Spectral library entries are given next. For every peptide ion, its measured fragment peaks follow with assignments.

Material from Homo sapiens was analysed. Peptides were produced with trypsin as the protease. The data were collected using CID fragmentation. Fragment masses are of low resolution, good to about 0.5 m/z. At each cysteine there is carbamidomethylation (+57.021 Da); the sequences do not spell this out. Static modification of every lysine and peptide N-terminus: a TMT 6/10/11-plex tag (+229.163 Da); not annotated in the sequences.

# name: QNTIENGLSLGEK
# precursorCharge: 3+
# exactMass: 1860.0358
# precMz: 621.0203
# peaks
[288.2, 0.06] | [371.9, 0.10] | [376.3, 0.46] "y1+" | [377.3, 0.10] "y1+ 13C" | [408.1, 0.05] |
[463.3, 0.24] | [466.2, 0.09] | [470.5, 0.05] | [484.4, 0.08] | [485.2, 0.10] |
[491.4, 0.13] | [493.8, 0.26] "b7++" | [505.3, 0.34] "y2+" | [508.3, 0.24] | [509.2, 0.12] |
[536.4, 0.07] | [538.7, 0.06] | [542.3, 0.06] | [544.1, 0.06] | [550.4, 0.41] "b8++" |
[561.5, 0.09] | [562.3, 0.93] "y3+" | [563.4, 0.22] "y3+ 13C" | [565.2, 0.11] | [566.5, 0.05] |
[573.4, 0.06] "b3+" | [575.7, 0.07] | [576.3, 0.07] | [580.4, 0.08] | [584.9, 0.48] "b9-H2O++" |
[588.4, 0.06] "y9++" | [589.3, 0.09] | [592.8, 0.08] | [593.8, 0.26] "b9++" | [594.6, 0.07] |
[599.8, 0.15] | [604.5, 0.12] | [605.4, 0.06] | [608.7, 0.11] | [609.7, 0.14] |
[611.8, 0.09] | [615.0, 0.17] "p-H2O+++" | [629.4, 0.06] | [641.5, 1.00] "b10-H2O++" | [642.5, 0.06] |
[649.6, 0.09] | [650.3, 0.09] "b10++" | [653.3, 0.08] | [669.7, 0.05] | [670.4, 0.06] |
[675.4, 0.06] "y4+" | [678.9, 0.49] "b11++" | [686.3, 0.15] "b4+ or y11-H2O++" | [699.2, 0.11] | [700.0, 0.18] |
[710.2, 0.06] | [715.0, 0.07] | [734.3, 0.06] "b12-H2O++" | [743.1, 0.31] | [743.8, 0.18] |
[762.3, 0.12] "y5+" | [844.3, 0.08] | [852.9, 0.06] | [954.6, 0.06]
P(correct): 0.99

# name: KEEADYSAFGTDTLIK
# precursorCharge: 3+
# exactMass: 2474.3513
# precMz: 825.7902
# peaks
[376.3, 0.30] "y1+" | [377.3, 0.08] "y1+ 13C" | [423.6, 0.11] "b3++" | [489.4, 0.57] "y2+" | [490.5, 0.11] "y2+ 13C" |
[516.5, 1.00] "b5++" | [598.1, 0.18] "y9++ or b6++" | [602.4, 0.22] "y3+" | [603.4, 0.08] "y3+ 13C" | [632.4, 0.05] |
[633.2, 0.06] | [641.5, 0.36] "y10++ or b7++" | [642.5, 0.05] | [663.0, 0.06] | [663.9, 0.05] |
[668.2, 0.27] | [676.8, 0.44] "b8++" | [677.5, 0.36] | [703.5, 0.33] "y4+" | [704.5, 0.17] "y4+ 13C" |
[736.3, 0.06] | [737.0, 0.09] | [750.8, 0.87] "b9++" | [779.2, 0.51] "b10++" | [790.9, 0.16] |
[800.2, 0.05] | [801.3, 0.07] | [804.7, 0.18] | [807.8, 0.12] | [814.2, 0.14] |
[818.5, 0.13] "y5+" | [819.7, 0.07] "y5+ 13C" | [878.7, 0.08] | [887.1, 0.52] "b12++" | [887.9, 0.27] |
[915.6, 0.10] | [916.6, 0.07] | [919.6, 0.13] "y6+" | [920.6, 0.07] "y6+ 13C" | [928.6, 0.14] "b13-H2O++" |
[929.5, 0.11] | [937.9, 0.41] "b13++" | [958.5, 0.07] "y7-H2O+" | [972.1, 0.05] | [976.6, 0.35] "y7+" |
[977.6, 0.19] "y7+ 13C" | [985.6, 0.42] | [994.6, 0.61] | [1031.6, 0.05] "b5+" | [1042.0, 0.07] |
[1050.4, 0.10] "b15++" | [1051.3, 0.33] | [1123.7, 0.12] "y8+" | [1124.6, 0.17] | [1160.1, 0.17] |
[1161.5, 0.06] | [1194.7, 0.06] | [1195.7, 0.08] | [1281.8, 0.08] "y10+" | [1282.7, 0.06] "y10+ 13C" |
[1352.8, 0.05] "b8+" | [1353.8, 0.07] | [1444.9, 0.07] "y11+" | [1446.0, 0.11]
P(correct): 0.99

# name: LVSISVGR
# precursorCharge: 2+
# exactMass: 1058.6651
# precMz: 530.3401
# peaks
[158.1, 0.05] "y1-NH3+" | [175.1, 0.08] "y1+" | [196.2, 0.05] | [215.2, 0.07] | [230.2, 0.64] |
[231.2, 0.05] | [315.3, 0.30] "a1+" | [342.6, 0.06] | [343.3, 0.65] "b1+" | [344.3, 0.08] |
[356.4, 0.06] | [376.3, 0.46] | [377.3, 0.06] | [414.3, 0.07] "a2+" | [415.5, 0.06] |
[418.3, 0.06] "y4+" | [442.4, 0.34] "b2+" | [443.3, 0.06] "b2+ 13C" | [456.4, 0.12] | [471.4, 0.05] |
[472.3, 0.06] | [475.3, 0.09] | [489.3, 0.08] | [491.3, 0.06] | [500.5, 0.08] |
[505.3, 0.06] | [506.4, 0.05] | [507.6, 0.06] | [509.4, 0.05] | [512.4, 0.05] |
[515.3, 0.09] | [521.5, 0.47] "p-H2O++" | [555.4, 0.06] | [571.3, 0.05] | [585.4, 0.08] |
[604.3, 0.15] | [618.4, 0.43] "y6+" | [619.4, 0.08] "y6+ 13C" | [624.4, 0.06] "b4-H2O+" | [642.3, 0.13] "b4+" |
[684.4, 0.32] | [685.5, 0.06] | [702.5, 0.07] | [711.5, 0.10] "b5-H2O+" | [716.1, 0.08] |
[716.8, 0.07] | [717.4, 1.00] "y7+" | [718.4, 0.26] "y7+ 13C" | [729.5, 0.26] "b5+" | [730.5, 0.06] "b5+ 13C" |
[731.5, 0.07] | [810.7, 0.19] | [828.5, 0.10] "b6+" | [830.4, 0.31] | [831.5, 0.09] |
[836.7, 0.14] | [885.6, 0.20] "b7+" | [886.6, 0.07] "b7+ 13C" | [901.5, 0.32] | [902.5, 0.62] |
[903.6, 0.33] | [904.5, 0.48] | [905.5, 0.49] | [906.6, 0.08]
P(correct): 0.98

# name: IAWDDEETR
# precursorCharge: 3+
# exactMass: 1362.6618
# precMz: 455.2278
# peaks
[159.0, 0.04] "imm W" | [175.2, 0.08] "y1+" | [185.1, 0.03] | [217.1, 0.03] | [231.1, 0.18] |
[245.2, 0.15] | [258.7, 0.05] | [267.8, 0.08] "y4++" | [276.2, 0.32] "y2+" | [277.2, 0.05] |
[286.8, 0.04] | [299.7, 0.08] | [300.9, 0.43] | [302.2, 0.17] | [303.2, 0.03] |
[316.3, 0.18] "y5-H2O++" | [325.3, 0.59] "y5++" | [327.0, 0.03] | [335.5, 0.03] | [342.1, 0.06] |
[343.4, 0.12] "b1+" | [358.4, 0.43] "b4++" | [360.3, 0.07] | [373.7, 0.23] "y6-H2O++" | [382.9, 0.30] "y6++" |
[387.2, 0.04] "y3-H2O+" | [405.2, 0.77] "y3+" | [406.3, 0.18] "y3+ 13C" | [414.4, 0.64] "b2+" | [415.7, 0.40] "b5++" |
[417.2, 0.07] | [431.4, 0.04] | [437.3, 0.16] | [443.4, 1.00] | [444.2, 0.05] |
[446.2, 0.03] | [449.0, 0.03] | [449.7, 0.05] | [466.8, 0.10] "y7-H2O++" | [471.4, 0.20] "b6-H2O++" |
[475.9, 0.07] "y7++" | [480.4, 0.25] "b6++" | [516.2, 0.03] "y4-H2O+" | [528.2, 0.06] | [534.2, 0.36] "y4+" |
[534.9, 0.05] | [535.5, 0.15] | [536.2, 0.10] | [545.1, 0.15] "b7++" | [586.5, 0.23] "b8-H2O++" |
[595.5, 0.06] "b8++" | [599.4, 0.05] | [600.3, 0.53] "b3+" | [601.3, 0.15] "b3+ 13C" | [631.2, 0.13] |
[632.1, 0.04] | [649.2, 0.42] "y5+" | [650.3, 0.15] "y5+ 13C" | [715.4, 0.47] "b4+" | [716.5, 0.16] "b4+ 13C" |
[746.2, 0.06] | [764.2, 0.08] "y6+" | [830.3, 0.12] "b5+" | [831.4, 0.05] "b5+ 13C"
P(correct): 0.99